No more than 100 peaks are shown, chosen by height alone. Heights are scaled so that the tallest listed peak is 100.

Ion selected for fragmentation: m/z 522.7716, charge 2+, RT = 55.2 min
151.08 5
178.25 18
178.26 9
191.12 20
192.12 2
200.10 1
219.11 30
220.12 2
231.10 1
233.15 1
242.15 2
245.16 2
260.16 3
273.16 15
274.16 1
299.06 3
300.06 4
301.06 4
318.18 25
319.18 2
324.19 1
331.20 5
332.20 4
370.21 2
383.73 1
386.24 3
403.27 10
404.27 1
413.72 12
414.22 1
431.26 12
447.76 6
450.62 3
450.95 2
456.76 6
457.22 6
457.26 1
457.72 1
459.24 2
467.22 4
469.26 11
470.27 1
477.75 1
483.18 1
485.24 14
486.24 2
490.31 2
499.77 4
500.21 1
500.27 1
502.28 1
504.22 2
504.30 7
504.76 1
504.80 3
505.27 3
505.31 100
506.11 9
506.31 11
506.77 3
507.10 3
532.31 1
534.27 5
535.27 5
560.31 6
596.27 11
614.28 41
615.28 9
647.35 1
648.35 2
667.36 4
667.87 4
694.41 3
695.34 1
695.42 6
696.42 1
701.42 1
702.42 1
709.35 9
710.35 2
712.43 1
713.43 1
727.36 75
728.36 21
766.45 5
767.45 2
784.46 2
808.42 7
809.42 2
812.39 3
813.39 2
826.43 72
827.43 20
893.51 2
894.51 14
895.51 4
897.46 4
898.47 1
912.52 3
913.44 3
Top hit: FAVLEDHTL (secure)
Molecular formula: C48H73N11O15 | Calculated mass: 1043.5288 Da | Precursor error: -0.1 ppm | Cleavages seen: 8 of 8 | Observed mass: 1043.529 Da
Ion assignments: y6 (727.36); y7 (826.43); y5 (614.28); b2 (219.11); b3 (318.18); y6 isotope (728.36); a2 (191.12); y7 isotope (827.43); y4 (485.24); y7^2 (413.72); b4 (431.26); y5-18 (596.27); a4 (403.27); y5 isotope (615.28); y6-18 (709.35); y7-18 (808.42); b5 (560.31); b8^2 (457.22); y8 (897.46); y4-18 (467.22); b8 (913.44); b7 (812.39); b3 isotope (319.18); b2 isotope (220.12); y4 isotope (486.24); y6-18 isotope (710.35); y7-18 isotope (809.42); a2 isotope (192.12); b7 isotope (813.39); y3 (370.21); y2 (233.15); y7^2 isotope (414.22); y8 isotope (898.47); EDHT internal (483.18); a5 (532.31); a4 isotope (404.27); b8^2 isotope (457.72)

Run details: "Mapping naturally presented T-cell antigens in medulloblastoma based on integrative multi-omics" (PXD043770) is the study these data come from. Sample species: Homo sapiens. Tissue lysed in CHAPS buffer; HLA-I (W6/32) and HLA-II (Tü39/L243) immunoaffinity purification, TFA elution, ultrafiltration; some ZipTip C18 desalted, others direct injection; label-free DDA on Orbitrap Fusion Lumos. Prep note: protease digestion skipped. Instrument: Orbitrap Fusion Lumos; fragmentation: CID.